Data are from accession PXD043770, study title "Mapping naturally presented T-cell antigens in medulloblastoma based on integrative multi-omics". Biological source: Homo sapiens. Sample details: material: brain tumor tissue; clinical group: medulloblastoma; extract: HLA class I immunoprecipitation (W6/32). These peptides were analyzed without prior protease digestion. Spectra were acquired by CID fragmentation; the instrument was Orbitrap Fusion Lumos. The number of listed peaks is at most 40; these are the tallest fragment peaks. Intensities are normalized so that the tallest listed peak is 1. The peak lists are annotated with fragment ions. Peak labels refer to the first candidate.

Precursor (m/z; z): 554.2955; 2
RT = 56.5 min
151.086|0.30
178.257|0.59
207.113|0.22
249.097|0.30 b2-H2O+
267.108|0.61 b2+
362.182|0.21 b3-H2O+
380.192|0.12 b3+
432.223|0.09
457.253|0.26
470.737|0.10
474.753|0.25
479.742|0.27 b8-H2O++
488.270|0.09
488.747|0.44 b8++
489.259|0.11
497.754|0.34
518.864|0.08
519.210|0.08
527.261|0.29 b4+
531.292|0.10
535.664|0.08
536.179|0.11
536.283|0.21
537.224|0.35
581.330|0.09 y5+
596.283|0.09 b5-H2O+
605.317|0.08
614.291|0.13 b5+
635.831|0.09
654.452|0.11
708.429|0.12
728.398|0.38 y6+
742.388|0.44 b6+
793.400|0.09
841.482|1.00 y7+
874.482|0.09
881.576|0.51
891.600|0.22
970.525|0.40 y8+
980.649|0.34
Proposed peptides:
1. HELFSKSFI, probability 99%
Calculated mass: 1106.5760 Da; Matched intensity: 49%; Bond coverage: 7 of 8; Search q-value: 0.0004; Protein: Gamma-adducin (ADD3, Q9UEY8); Location: 612-620; Observed mass: 1106.576 Da; Order not fixed by the main ion series: S7-F8